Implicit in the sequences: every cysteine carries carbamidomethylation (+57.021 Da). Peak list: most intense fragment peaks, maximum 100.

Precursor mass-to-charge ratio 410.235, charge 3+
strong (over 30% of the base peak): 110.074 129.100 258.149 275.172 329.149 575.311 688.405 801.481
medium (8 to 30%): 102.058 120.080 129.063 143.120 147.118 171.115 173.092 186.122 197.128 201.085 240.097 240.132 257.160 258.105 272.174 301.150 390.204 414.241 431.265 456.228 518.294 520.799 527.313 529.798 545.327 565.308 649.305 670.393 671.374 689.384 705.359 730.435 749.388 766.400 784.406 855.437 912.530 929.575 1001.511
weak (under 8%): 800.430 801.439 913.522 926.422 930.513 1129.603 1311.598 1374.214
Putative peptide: VAEQLLGKDQK
Estimated probability: 99%
Other candidates: nothing close
Modified residues: none
Monoisotopic mass: 1227.6823 Da
Intensity explained: 56%
Cleavages seen: 8 of 10
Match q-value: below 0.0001
Protein match: Semen coagulum protein (SVP200, A0A7M1IL81)
Protein's organism: Oryctolagus cuniculus
Precursor neutral mass: 1227.683 Da
Assigned peaks:
| m/z | ion |
|---|---|
| 275.17 | y2 +QK |
| 390.20 | y3 +D |
| 518.29 | y4 +K |
| 575.31 | y5 +G |
| 688.41 | y6 +L |
| 801.48 | y7 +L |
| 529.80 | y9++ +EQ |
| 1129.60 | y10 +A |
| 565.31 | y10++ |
| 171.12 | b2 +VA |
| 257.16 | y2-H2O |
| 258.15 | y2-NH3 |
| 670.39 | y6-H2O |
| 671.37 | y6-NH3 |
| 912.53 | y8-NH3 |
| 520.80 | y9-H2O++ |
| 143.12 | a2 |
| 173.09 | int(AE-CO) |
| 201.09 | int(AE) |
| 301.15 | int(GKD) |
| 329.15 | int(AEQ) |

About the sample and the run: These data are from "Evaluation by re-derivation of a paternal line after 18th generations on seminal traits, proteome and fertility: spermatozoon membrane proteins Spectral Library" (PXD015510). The sample derives from Oryctolagus cuniculus cuniculus. Recorded for this sample: strain: paternal line R; material: spermatozoa. Proteolysis: trypsin. Mass spectrometer used: TripleTOF 5600.